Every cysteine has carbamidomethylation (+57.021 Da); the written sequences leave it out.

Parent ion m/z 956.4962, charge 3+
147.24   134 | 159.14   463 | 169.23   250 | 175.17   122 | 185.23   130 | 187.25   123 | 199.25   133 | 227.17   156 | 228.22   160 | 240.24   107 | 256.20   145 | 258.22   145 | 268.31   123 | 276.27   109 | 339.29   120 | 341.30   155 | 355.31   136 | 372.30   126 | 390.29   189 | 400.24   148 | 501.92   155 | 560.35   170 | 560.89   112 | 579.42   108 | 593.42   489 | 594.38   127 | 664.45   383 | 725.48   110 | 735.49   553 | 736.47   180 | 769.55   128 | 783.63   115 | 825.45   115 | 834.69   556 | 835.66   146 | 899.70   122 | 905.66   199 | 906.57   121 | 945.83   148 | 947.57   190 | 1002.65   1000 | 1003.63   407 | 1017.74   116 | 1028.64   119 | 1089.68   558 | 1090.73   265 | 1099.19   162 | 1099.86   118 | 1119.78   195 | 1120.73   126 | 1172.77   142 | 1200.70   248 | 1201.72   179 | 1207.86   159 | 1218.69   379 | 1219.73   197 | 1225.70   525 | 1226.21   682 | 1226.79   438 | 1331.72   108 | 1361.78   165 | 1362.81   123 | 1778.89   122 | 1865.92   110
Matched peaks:
159.14 immonium W
175.17 y1
258.22 b5^2
390.29 a4
400.24 b4-H2O
501.92 y10^2
593.42 y5
594.38 y5 M+1
664.45 y6
735.49 y7
736.47 y7 M+1
825.45 b16^2 or y17-H2O^2
834.69 y17^2 or y8
905.66 y9
906.57 y9 M+1
1002.65 y10
1003.63 y10 M+1
1017.74 b20^2 or y20^2
1089.68 y11
1090.73 y11 M+1
1172.77 a11
1200.70 b11
1218.69 y12
1219.73 y12 M+1
1225.70 y24^2
1331.72 y13
1778.89 b17
1865.92 b18
Assignment: GSSWPGYVRPLPPAAIESPAVAAPAYSR (confidence 99%)
Chemical formula: C132H199N35O37 | Theoretical neutral mass: 2866.4766 Da | Precursor error: -3.4 ppm | Cleavages seen: 12 of 27 | Protein match: Heat shock protein beta-1 (HSPB1, P04792) | Measured neutral mass: 2866.467 Da | Peptide ends: one end was not made by the enzyme

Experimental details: Sample organism: Homo sapiens. Sample conditions: material: cervical cytology cells (ThinPrep liquid-based sample); method: Orbitrap Fusion Lumos, DDA. Peptides were produced with trypsin as the protease. Fragment masses are of low resolution, good to about 0.5 m/z.